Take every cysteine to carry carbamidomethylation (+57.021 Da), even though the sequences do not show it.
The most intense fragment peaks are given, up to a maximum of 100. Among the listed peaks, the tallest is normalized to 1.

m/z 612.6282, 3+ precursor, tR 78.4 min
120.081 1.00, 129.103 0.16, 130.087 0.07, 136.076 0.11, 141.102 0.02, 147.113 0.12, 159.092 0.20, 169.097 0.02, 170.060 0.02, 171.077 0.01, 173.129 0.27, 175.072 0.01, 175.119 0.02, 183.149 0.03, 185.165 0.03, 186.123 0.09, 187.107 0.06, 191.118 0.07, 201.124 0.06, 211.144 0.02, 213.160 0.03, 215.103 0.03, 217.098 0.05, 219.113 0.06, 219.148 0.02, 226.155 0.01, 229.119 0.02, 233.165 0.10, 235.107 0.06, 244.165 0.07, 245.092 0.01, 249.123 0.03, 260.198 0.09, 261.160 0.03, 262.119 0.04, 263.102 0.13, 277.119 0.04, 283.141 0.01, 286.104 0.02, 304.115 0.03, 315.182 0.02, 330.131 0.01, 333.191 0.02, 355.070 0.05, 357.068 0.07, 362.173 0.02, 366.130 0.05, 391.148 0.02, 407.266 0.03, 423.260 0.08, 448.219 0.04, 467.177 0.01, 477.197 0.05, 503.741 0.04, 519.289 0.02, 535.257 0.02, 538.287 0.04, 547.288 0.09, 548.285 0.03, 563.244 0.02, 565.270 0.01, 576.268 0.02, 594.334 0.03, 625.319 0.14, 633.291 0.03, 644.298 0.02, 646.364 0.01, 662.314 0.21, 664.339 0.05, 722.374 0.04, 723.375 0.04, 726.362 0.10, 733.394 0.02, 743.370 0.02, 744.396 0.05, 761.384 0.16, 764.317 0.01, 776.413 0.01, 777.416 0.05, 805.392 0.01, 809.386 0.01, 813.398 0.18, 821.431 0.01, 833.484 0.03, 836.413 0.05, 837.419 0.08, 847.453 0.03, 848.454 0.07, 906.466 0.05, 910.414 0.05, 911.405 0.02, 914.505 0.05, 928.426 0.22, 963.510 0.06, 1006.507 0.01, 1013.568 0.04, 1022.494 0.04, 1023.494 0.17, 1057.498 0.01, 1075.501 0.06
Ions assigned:
  147.113 y1
  260.198 y2
  423.260 y3
  538.287 y4
  625.319 y5
  726.362 y6
  813.398 y7
  928.426 y8
  1075.501 y9
  186.123 b2
  333.191 b3
  448.219 b4
  547.288 b5
  662.314 b6
  761.384 b7
  129.103 y1-H2O
  130.087 y1-NH3
  910.414 y8-H2O
  911.405 y8-NH3
  169.097 b2-NH3
  315.182 b3-H2O
  644.298 b6-H2O
  743.370 b7-H2O
  519.289 a5
  187.107 int. DV-CO
  215.103 int. DV
  235.107 int. FD-CO
  263.102 int. FD
  286.104 int. DST-H2O
  304.115 int. DST
  330.131 int. DVD
  362.173 int. FDV
  366.130 int. SDY
  391.148 int. DSTS
  467.177 int. TSDY
  477.197 int. FDVD
  120.081 imm(F)
  136.076 imm(Y)
Top hit: GKFDVDVFDSTSDYLK
Confidence in the match: 0.99
PTMs: none; Formula: C83H122N18O29; Mass error: +0.1 ppm; Protein's organism: Solanum lycopersicum; Precursor neutral mass: 1834.863 Da; Order not shown by the fragments: G1-K2
Likely interfering peptide: SIWNEADFIK/2 at m/z 611.81, with b2 201.124, y3 407.266, y6 722.374, y7 836.413, y8 1022.494

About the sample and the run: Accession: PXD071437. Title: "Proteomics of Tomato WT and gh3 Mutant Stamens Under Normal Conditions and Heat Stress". Sample organism: Solanum lycopersicum. Stamens ground, lysed in SDT buffer, FASP tryptic digestion, nano-UPLC coupled to Q Exactive Plus orbitrap mass spectrometer. Sample conditions: strain: Micro-Tom; material: stamens from 10 mm floral buds. The protein sample was treated with trypsin for digestion.